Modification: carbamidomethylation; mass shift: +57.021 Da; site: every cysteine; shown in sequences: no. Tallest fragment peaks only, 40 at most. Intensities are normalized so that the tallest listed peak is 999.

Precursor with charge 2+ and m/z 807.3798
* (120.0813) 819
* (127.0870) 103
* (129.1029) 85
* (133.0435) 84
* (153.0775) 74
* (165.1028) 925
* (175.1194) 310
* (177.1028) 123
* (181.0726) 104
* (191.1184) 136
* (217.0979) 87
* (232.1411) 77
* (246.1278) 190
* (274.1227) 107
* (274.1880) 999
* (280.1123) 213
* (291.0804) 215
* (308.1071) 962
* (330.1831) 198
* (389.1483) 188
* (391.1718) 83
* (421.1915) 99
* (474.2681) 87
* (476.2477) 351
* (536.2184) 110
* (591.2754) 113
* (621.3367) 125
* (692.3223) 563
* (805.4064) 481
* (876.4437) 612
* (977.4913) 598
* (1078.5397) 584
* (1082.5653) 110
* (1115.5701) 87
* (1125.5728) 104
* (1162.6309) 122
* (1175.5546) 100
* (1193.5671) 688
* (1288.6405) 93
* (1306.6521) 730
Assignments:
120.0813 → imm(F)
133.0435 → imm(C(cam))
175.1194 → y1
246.1278 → int CL-CO
274.1227 → int CL
274.1880 → y2
280.1123 → a2
308.1071 → b2
389.1483 → int CLD
421.1915 → b3
476.2477 → y4
536.2184 → b4
591.2754 → y5
692.3223 → y6
805.4064 → y7
876.4437 → y8
977.4913 → y9
1078.5397 → y10
1175.5546 → y11-H2O
1193.5671 → y11
1288.6405 → y12-H2O
1306.6521 → y12
Ranking:
- FCLDTTAITDSDVR - very high
Formula: C67H108N18O26S
Calculated monoisotopic mass: 1612.7403 Da
Matched intensity: 76%
Backbone bonds with an ion: 11 of 13
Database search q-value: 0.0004
Neutral mass: 1612.745 Da
Order taken from the database: F1-C2, S11-D12

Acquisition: The material is from Methanococcus maripaludis. Experimental condition: strain: JJ (DSM 2067); genome: CP026606; material: cells; medium: McSe medium. The digestion used trypsin. For these measurements the instrument was Q Exactive and fragmentation was done by HCD.